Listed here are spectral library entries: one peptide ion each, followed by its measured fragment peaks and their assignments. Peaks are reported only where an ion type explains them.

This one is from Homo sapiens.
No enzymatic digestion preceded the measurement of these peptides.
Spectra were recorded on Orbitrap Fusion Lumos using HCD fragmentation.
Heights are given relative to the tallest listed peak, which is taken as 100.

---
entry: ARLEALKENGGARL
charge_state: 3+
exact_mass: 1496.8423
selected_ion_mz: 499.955
mz_array: [211.119,288.203,359.240,414.223,416.262,422.736,442.275,447.264,456.269,470.272,473.283,493.952,494.281,513.290,514.797,541.310,570.300,587.326,626.399,635.860,654.394,698.359,699.344,716.369,782.489,844.464,911.529]
intensity_array: [7,4,5,4,9,17,6,22,31,16,43,14,41,5,6,47,8,72,38,6,100,8,8,76,26,12,4]
annotation: ["b2-NH3","y2","y3","y8-NH3++","y4","y8++","a4","b8-H2O++","b8++","b4","y5","prec-H2O+++","prec-NH3+++","b9++","y10++","b5","y6-NH3","y6","a6","y12++","b6","y7-H2O","y7-NH3","y7","b7","y8","b8"]
ID confidence: near certain, 99%